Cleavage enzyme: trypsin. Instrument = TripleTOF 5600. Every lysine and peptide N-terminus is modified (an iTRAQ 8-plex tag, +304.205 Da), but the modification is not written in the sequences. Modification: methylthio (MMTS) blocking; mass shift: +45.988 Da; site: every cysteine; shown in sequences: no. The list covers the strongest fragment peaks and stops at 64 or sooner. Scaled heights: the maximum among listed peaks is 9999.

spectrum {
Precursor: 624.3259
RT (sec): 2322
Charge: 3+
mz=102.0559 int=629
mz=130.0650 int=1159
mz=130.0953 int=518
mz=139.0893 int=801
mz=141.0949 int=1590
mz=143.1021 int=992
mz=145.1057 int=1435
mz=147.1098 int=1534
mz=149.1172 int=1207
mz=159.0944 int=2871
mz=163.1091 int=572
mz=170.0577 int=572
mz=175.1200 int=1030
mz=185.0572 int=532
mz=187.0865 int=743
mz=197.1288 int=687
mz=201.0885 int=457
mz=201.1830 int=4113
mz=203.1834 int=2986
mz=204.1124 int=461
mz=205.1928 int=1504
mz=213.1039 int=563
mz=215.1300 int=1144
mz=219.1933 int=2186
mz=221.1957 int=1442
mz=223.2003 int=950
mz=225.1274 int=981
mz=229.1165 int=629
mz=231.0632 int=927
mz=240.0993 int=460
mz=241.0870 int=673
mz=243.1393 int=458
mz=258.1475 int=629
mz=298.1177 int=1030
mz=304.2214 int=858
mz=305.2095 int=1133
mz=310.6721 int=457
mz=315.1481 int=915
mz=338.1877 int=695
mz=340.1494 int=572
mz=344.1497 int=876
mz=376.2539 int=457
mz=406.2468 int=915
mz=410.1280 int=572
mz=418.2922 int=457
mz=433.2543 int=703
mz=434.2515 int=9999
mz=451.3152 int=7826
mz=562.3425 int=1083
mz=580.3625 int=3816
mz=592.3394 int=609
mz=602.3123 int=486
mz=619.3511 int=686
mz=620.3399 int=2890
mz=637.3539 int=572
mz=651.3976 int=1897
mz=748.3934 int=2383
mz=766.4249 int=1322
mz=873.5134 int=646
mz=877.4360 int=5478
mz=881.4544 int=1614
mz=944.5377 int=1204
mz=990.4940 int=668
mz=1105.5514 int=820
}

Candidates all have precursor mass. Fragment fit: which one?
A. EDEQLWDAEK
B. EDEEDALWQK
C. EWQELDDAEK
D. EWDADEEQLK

Answer: C
Matched b and y ions per candidate: 6 for A, 2 for B, 10 for C and 3 for D.

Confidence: 0.99
Identified fragments: b1 at 434.2515; y1 at 451.3152; b4 at 877.4360; y2 at 580.3625; b2 at 620.3399; imm(W) at 159.0944; b3 at 748.3934; y3 at 651.3976; y5 at 881.4544; y4 at 766.4249; y2-H2O at 562.3425; internal-DD at 231.0632; internal-WQ at 315.1481; b6 at 1105.5514; imm(E) at 102.0559; internal-LD at 229.1165; a2 at 592.3394; internal-AE at 201.0885